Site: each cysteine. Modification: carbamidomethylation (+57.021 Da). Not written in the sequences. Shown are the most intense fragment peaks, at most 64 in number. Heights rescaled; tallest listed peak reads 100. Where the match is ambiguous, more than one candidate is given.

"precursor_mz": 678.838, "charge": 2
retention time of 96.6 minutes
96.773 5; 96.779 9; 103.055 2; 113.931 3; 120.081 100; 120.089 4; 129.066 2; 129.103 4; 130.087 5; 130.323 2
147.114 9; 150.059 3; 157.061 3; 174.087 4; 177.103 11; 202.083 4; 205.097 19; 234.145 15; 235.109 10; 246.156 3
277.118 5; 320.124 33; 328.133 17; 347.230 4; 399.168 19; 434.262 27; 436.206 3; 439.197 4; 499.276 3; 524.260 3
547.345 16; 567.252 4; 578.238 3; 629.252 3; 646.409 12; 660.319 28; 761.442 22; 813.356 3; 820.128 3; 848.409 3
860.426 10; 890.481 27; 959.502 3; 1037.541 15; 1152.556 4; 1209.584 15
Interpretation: FGDFEDVISLSK
Conf.: very strong, 99%
Modifications: none | Theoretical neutral mass: 1355.6609 Da | Share of listed intensity explained: 67% | Bonds covered: 11 of 11 | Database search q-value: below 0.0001 | Protein match: Adapter protein MecA 1 (mecA, P37958) | Protein positions: 133-144 | Taxon: Bacillus subtilis | Stretches of unproven order: none
Interpreted peaks: 120.081 [imm F], 320.124 [b3], 434.262 [y4], 890.481 [y8], 761.442 [y7], 205.097 [b2], 547.345 [y5], 234.145 [y2], 1209.584 [y11], 1037.541 [y9], 646.409 [y6], 177.103 [a2], 147.114 [y1], 277.118 [int(FE)], 130.087 [y1-17], 347.230 [y3], 129.103 [y1-18]

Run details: Species in the dataset: Escherichia coli and Bacillus subtilis subsp. subtilis 6051-HGW. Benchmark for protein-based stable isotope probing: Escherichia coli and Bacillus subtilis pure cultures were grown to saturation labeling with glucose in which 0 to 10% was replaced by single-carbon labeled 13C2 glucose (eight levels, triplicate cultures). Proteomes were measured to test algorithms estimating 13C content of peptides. The proteins were cleaved with trypsin. Recorded with HCD fragmentation (instrument: Q Exactive Plus).